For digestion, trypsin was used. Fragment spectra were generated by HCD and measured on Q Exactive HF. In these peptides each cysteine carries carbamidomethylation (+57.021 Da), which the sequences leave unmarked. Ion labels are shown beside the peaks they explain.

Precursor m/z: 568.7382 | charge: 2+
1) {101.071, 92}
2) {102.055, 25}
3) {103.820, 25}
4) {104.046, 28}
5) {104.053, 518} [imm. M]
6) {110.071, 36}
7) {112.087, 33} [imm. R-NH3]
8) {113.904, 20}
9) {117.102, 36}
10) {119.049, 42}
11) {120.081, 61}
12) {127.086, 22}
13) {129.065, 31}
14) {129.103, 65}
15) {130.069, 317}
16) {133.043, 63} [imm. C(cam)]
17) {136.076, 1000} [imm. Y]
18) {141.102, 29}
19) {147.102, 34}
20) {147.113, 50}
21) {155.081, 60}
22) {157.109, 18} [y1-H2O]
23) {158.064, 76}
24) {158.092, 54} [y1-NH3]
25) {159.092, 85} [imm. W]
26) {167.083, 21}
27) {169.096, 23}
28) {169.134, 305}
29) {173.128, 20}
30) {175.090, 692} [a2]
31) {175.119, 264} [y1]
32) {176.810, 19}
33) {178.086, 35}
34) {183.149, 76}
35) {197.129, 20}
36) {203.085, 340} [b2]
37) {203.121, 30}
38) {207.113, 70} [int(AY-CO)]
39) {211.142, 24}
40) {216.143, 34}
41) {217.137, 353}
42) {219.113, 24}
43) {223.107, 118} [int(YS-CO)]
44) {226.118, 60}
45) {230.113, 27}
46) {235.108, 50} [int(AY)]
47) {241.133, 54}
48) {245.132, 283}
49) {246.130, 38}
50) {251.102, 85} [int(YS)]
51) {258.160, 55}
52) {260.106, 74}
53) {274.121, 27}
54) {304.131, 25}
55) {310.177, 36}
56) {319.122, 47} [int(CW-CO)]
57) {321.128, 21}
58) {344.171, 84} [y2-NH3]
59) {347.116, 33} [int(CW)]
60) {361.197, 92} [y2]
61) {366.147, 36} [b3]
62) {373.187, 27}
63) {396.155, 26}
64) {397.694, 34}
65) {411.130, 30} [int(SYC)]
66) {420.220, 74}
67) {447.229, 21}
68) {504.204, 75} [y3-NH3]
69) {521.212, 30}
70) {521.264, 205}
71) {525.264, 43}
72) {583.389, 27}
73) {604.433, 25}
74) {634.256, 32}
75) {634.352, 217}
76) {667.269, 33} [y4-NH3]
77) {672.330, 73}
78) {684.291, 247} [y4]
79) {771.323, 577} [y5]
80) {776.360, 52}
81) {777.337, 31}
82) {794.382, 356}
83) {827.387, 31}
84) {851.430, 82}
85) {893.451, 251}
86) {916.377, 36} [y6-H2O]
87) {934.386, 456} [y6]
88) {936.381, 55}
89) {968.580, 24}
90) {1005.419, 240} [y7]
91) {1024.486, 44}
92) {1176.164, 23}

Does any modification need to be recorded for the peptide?
None to report.

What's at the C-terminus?
R, that is, arginine.

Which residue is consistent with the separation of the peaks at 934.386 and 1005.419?
Gap 71.033: alanine (A), residue mass 71.037.

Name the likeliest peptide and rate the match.
MAYSYCWR - very strong

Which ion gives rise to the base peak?
The peak at m/z 136.076 comes from imm. Y, that is, the immonium ion of tyrosine.

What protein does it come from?
Pherophorin domain-containing protein (CHLRE_09g389050v5, A0A2K3DDN3), residues 1417 to 1424; number of other genes with the same peptide: 1.